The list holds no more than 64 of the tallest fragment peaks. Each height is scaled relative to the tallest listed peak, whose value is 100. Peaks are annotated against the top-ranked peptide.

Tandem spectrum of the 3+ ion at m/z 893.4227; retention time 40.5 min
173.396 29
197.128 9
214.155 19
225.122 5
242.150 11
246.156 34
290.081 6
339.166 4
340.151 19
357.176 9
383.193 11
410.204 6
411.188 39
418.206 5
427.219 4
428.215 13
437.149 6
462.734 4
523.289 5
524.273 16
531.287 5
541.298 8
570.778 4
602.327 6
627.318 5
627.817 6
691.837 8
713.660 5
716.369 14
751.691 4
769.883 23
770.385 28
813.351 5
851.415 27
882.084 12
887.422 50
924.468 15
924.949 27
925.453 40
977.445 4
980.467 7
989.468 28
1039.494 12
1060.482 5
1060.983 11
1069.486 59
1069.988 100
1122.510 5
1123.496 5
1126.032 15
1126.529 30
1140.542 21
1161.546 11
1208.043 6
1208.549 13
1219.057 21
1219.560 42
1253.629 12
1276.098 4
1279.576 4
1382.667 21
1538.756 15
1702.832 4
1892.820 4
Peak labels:
246.156	y(2) +AR
418.206	y(4) +GD
531.287	y(5) +L
602.327	y(6) +A
716.369	y(7) +N
427.219	y(8)++ +H
924.468	y(9) +A
462.734	y(9)++
1039.494	y(10) +D
1140.542	y(11) +T
570.778	y(11)++
1253.629	y(12) +L
627.318	y(12)++
1382.667	y(13) +E
691.837	y(13)++
1538.756	y(15) +GV
769.883	y(15)++
851.415	y(16)++ +Y
924.949	y(17)++ +F
989.468	y(18)++ +E
1069.486	y(19)++ +C[+57.0215]
1126.032	y(20)++ +L
1161.546	y(21)++ +A
1219.057	y(22)++ +D
242.150	b(2) +QL
357.176	b(3) +D
428.215	b(4) +A
541.298	b(5) +L
977.445	b(8) +C[+57.0215]EF
980.467	y(18)-H2O++
1060.482	y(19)-H2O++
1060.983	y(19)-NH3++
225.122	b(2)-NH3
339.166	b(3)-H2O
340.151	b(3)-NH3
410.204	b(4)-H2O
411.188	b(4)-NH3
523.289	b(5)-H2O
524.273	b(5)-NH3
813.351	b(7)-NH3
1279.576	b(11)-NH3
1208.043	b(22)-H2O++
1208.549	b(22)-NH3++
214.155	a(2)
887.422	parent-H2O+++
290.081	int C[+57.0215]E
437.149	int C[+57.0215]EF
627.817	y(12)++ isotope
770.385	y(15)++ isotope
925.453	y(17)++ isotope
1069.988	y(19)++ isotope
1126.529	y(20)++ isotope
1219.560	y(22)++ isotope
ID: QLDALC[+57.0215]EFYGVELTDAHNALGDAR, 99%
Bonds covered: 19 of 23
Protein match: DNA polymerase III PolC-type (polC2, A0A0D8FRE2)
Residues: 145-168
Organism: Ferrimicrobium acidiphilum

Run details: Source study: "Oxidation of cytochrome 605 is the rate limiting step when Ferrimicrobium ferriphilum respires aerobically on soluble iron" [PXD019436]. The sample was taken from Ferrimicrobium acidiphilum DSM 19497. The sample: run type: fraction series; strain: DSM 19497; material: cells; fraction: basic reverse phase fraction 10. Protease: trypsin. For these measurements the instrument was Orbitrap Fusion and fragmentation was done by HCD.